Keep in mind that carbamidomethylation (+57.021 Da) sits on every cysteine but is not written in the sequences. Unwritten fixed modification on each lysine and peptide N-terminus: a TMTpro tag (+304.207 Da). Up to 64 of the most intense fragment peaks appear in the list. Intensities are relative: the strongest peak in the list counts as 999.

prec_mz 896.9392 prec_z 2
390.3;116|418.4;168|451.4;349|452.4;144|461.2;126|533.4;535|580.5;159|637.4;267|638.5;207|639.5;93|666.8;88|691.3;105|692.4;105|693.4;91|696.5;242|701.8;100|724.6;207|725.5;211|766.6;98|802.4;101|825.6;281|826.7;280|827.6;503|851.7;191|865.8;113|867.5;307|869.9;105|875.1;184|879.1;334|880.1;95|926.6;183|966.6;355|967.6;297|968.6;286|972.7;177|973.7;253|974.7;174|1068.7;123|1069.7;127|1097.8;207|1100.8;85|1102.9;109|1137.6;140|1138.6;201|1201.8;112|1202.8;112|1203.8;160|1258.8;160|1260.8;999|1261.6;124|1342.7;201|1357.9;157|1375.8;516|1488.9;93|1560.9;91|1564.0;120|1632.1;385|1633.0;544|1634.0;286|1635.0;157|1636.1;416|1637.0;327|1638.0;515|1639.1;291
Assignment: LDYMVTCAVCTR, near certain, 99%
PTMs: only the fixed ones; Calculated monoisotopic mass: 1791.8642 Da; Share of listed intensity explained: 32%; Protein match: Uncharacterized protein KIAA0930 (KIAA0930, Q6ICG6); Protein positions: 113-124; Species: Homo sapiens; Neutral mass: 1791.864 Da
Fragment matches: 766.6 (y6+), 867.5 (y7+ +T), 966.6 (y8+ +V), 1097.8 (y9+ +M), 1260.8 (y10+ +Y), 1375.8 (y11+ +D), 418.4 (b1+ +L), 533.4 (b2+ +D), 696.5 (b3+ +Y), 827.6 (b4+ +M), 926.6 (b5+ +V), 1258.8 (b8+ +TCA), 1357.9 (b9+ +V), 390.3 (a1+), 1261.6 (y10+ isotope)

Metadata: The sample analysed here came from Homo sapiens. Sample conditions: strain: HEK293T; material: cell lysate, soluble fraction after heating; treatment: thermal gradient 42-62 °C (PISA). Proteins were proteolysed with trypsin. Recorded with CID fragmentation (instrument: Orbitrap Eclipse). Fragment masses are of low resolution, good to about 0.5 m/z.